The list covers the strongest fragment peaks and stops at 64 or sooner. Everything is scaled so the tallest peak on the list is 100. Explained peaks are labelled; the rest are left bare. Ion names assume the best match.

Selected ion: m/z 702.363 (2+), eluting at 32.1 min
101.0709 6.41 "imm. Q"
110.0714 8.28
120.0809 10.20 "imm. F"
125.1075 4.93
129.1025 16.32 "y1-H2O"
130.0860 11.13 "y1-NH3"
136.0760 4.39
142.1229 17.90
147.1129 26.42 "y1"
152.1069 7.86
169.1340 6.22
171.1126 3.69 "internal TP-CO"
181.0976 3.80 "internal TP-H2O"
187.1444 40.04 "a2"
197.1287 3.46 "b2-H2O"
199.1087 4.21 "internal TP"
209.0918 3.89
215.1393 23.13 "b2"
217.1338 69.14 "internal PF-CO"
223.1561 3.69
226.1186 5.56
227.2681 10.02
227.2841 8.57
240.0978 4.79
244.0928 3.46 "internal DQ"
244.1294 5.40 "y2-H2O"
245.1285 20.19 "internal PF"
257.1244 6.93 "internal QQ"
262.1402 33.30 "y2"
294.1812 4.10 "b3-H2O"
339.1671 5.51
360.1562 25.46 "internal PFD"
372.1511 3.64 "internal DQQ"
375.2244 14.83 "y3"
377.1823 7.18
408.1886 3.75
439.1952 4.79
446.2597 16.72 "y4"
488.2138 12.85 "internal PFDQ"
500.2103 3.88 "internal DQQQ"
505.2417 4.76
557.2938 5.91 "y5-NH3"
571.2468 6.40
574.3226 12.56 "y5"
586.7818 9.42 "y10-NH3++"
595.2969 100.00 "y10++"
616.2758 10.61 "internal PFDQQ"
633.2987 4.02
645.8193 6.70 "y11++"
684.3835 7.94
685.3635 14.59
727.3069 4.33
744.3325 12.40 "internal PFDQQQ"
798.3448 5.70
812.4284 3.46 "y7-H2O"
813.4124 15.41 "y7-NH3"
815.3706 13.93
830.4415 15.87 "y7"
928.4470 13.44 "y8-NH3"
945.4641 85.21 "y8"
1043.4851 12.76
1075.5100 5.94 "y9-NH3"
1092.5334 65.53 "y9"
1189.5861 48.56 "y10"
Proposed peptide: LTPFDQQQALDK
Conf.: near certain
Chemical formula: C62H98N16O21
Calculated monoisotopic mass: 1402.7092 Da
Explained intensity: 81%
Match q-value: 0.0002
Measured neutral mass: 1402.711 Da

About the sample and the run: The digestion used trypsin. The fragmentation method was HCD.